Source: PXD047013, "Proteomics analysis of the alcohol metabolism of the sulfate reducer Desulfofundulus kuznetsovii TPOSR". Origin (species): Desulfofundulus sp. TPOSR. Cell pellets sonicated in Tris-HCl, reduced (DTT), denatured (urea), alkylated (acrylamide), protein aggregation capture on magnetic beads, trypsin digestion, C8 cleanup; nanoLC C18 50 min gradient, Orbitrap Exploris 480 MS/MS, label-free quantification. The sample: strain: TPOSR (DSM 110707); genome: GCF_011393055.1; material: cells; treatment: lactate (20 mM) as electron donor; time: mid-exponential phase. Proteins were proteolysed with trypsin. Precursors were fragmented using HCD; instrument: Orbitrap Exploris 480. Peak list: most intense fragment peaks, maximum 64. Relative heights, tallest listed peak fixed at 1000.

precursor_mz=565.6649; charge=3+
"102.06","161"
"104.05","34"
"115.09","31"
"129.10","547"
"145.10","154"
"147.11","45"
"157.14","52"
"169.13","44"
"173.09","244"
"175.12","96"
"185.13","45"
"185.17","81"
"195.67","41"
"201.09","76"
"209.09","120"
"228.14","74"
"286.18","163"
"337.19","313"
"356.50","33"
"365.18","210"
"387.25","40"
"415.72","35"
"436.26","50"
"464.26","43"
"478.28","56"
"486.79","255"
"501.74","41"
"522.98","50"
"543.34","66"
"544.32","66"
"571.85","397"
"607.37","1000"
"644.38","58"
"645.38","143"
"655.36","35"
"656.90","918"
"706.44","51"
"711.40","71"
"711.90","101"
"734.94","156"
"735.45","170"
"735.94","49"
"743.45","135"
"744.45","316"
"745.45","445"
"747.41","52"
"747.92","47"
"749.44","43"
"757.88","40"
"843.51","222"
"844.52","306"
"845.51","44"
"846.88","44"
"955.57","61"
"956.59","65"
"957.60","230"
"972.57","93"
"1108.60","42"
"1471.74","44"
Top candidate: EPGVVAGLPVAGAVFRR (confidence 99%)
Theoretical neutral mass: 1693.9628 Da | Share of listed intensity explained: 45% | Bonds covered: 9 of 16 | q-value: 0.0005
Fragment matches:
"102.06","161" a1
"104.05","34" ?
"115.09","31" ?
"129.10","547" ?
"145.10","154" ?
"147.11","45" ?
"157.14","52" ?
"169.13","44" ?
"173.09","244" ?
"175.12","96" y1
"185.13","45" ?
"185.17","81" ?
"195.67","41" ?
"201.09","76" ?
"209.09","120" b2-H2O
"228.14","74" int VAG
"286.18","163" ?
"337.19","313" ?
"356.50","33" ?
"365.18","210" b4-H2O
"387.25","40" ?
"415.72","35" ?
"436.26","50" ?
"464.26","43" b5-H2O
"478.28","56" y3
"486.79","255" y9++
"501.74","41" ?
"522.98","50" ?
"543.34","66" y10++
"544.32","66" ?
"571.85","397" y11++
"607.37","1000" y12++
"644.38","58" ?
"645.38","143" ?
"655.36","35" ?
"656.90","918" y13++
"706.44","51" y14++
"711.40","71" ?
"711.90","101" ?
"734.94","156" y15++
"735.45","170" y15++ isotope
"735.94","49" ?
"743.45","135" ?
"744.45","316" ?
"745.45","445" ?
"747.41","52" ?
"747.92","47" ?
"749.44","43" ?
"757.88","40" ?
"843.51","222" ?
"844.52","306" ?
"845.51","44" ?
"846.88","44" ?
"955.57","61" ?
"956.59","65" ?
"957.60","230" ?
"972.57","93" y9
"1108.60","42" ?
"1471.74","44" ?